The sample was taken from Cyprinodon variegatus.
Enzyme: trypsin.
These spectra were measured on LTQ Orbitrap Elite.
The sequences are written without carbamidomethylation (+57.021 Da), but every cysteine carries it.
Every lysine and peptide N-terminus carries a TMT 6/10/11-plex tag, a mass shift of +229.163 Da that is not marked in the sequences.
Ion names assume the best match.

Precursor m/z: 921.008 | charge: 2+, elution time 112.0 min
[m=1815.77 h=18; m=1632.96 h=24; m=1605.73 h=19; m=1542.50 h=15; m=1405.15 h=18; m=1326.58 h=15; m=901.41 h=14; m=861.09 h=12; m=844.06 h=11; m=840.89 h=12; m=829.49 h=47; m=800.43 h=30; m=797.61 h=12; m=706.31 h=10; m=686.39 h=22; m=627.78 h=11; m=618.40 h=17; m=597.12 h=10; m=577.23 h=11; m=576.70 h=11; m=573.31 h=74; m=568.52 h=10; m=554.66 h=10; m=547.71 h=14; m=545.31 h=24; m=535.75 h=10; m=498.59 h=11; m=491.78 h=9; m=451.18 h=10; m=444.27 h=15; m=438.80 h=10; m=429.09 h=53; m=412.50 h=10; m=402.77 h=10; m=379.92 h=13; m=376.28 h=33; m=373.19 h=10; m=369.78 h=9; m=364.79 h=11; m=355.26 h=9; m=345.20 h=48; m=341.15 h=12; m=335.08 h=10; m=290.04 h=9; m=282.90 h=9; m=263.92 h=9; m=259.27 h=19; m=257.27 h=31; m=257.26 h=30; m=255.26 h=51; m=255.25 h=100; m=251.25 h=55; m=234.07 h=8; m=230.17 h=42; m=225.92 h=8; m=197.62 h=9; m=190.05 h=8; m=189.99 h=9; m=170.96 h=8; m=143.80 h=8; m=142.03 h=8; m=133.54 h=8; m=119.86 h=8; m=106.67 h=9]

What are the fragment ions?
y1 +K	376.28
y3 +EI	618.40
y5 +PN	829.49
b1 +D	345.20
b2 +V	444.27
b3 +E	573.31
b4 +L	686.39
b5 +N	800.43
a3	545.31
internal-PNE	341.15
whole tag	230.17

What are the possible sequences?
  DVELNPDPNEIK - 99%

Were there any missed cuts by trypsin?
Missed sites: 0.